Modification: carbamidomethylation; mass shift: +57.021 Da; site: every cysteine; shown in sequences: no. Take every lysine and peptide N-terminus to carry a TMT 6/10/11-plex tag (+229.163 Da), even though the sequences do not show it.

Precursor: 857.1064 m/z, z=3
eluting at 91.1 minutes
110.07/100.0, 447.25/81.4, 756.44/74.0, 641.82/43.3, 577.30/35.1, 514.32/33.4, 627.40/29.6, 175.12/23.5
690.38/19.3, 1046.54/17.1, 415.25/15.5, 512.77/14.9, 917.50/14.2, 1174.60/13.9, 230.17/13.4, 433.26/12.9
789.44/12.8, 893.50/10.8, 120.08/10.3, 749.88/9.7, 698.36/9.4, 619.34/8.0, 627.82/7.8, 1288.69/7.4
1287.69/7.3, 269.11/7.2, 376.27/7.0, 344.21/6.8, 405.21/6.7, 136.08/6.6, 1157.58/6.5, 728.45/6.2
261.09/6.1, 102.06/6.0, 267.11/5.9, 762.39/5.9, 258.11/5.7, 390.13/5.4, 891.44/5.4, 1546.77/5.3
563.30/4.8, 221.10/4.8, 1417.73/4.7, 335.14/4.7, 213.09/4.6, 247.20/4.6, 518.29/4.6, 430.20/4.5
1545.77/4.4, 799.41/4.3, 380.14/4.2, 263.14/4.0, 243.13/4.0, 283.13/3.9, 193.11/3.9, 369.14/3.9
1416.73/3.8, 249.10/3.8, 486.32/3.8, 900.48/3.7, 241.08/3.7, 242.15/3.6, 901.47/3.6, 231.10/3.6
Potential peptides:
- NAVLEHMEELQEQVATLTER - near certain
Modifications: only the fixed ones | Elemental formula: C106[13C]4H182N29[15N]O38S | Precursor error: -3.2 ppm | Share of listed intensity explained: 86% | Bond coverage: 18 of 19 | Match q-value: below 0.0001 | Source protein: Formin-like protein 1 (Fmnl1, Q9JL26) | Observed mass: 2568.297 Da
Peak annotations: 175.12 -> y1, 405.21 -> y3, 518.29 -> y4, 619.34 -> y5, 690.38 -> y6, 789.44 -> y7, 917.50 -> y8, 1046.54 -> y9, 1174.60 -> y10, 1287.69 -> y11, 1416.73 -> y12, 1545.77 -> y13, 344.21 -> b1, 415.25 -> b2, 514.32 -> b3, 627.40 -> b4, 756.44 -> b5, 893.50 -> b6, 447.25 -> b6²⁺, 512.77 -> b7²⁺, 577.30 -> b8²⁺, 641.82 -> b9²⁺, 698.36 -> b10²⁺, 762.39 -> b11²⁺, 900.48 -> y8-NH3, 1157.58 -> y10-NH3, 486.32 -> a3, 728.45 -> a5, 213.09 -> int. TE-H2O, 231.10 -> int. TE, 242.15 -> int. LQ, 243.13 -> int. LE, 249.10 -> int. EH-H2O, 258.11 -> int. QE, 261.09 -> int. ME, 267.11 -> int. EH, 269.11 -> int. HM, 390.13 -> int. MEE, 102.06 -> E immonium, 110.07 -> H immonium, 230.17 -> intact tag, 1288.69 -> y11 iso1, 1417.73 -> y12 iso1, 1546.77 -> y13 iso1

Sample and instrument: Taxon: Mus musculus. Experimental condition: material: CD4+ T cell blasts; extract: streptavidin affinity purification; mixed: p110δ-AviTag vs control pull-down, unstimulated vs TCR-stimulated. Enzymatic digestion was performed using trypsin. Recorded with HCD fragmentation (instrument: Q Exactive Plus).